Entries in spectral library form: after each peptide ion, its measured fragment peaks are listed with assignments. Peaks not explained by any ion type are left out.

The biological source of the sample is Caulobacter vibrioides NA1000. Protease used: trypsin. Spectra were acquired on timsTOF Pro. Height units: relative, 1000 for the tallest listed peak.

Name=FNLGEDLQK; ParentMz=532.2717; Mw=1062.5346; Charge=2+
       m/z  INTENSITY        ion
================================
  245.0911         36      b2-17
  258.1447         30      y2-17
  262.1167         65         b2
  275.1676         91         y2
  302.0966         58 internal-GED
  388.2496         80         y3
  401.7174         31      y7^2+
  414.2002         60 internal-NLGE
  415.1828        102 internal-LGED
  415.1957         44      b4-17
  450.2239         36   y8-17^2+
  503.2823         84         y4
  614.3149         69      y5-18
  632.3238        176         y5
  672.3157         63      y6-17
  689.3442       1000         y6
  784.4195         53      y7-18
  802.4293        563         y7
  899.4462        262      y8-17
  900.4062         49      b8-17
  916.4703        110         y8
ID confidence: very strong, 99%

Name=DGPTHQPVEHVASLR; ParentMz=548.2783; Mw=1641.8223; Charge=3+
       m/z  INTENSITY        ion
================================
  446.2709        185         y4
  481.2177         21      b9^2+
  504.2809         49      y9^2+
  504.7794         61  y9^2+ 13C
  508.2095         46         b5
  527.3293         19      y5-18
  542.6025        123 precursor-17^3+
  545.3396        259         y5
  559.7999        110  y10-17^2+
  568.3135         23     y10^2+
  636.2712        201         b6
  682.3991         84         y6
  811.4409        147         y7
  961.4384         24         b9
 1007.5665         39         y9
 1470.7935        135        y13
 1527.7961        217        y14
 1642.8235       1000  precursor
ID confidence: very strong, 99%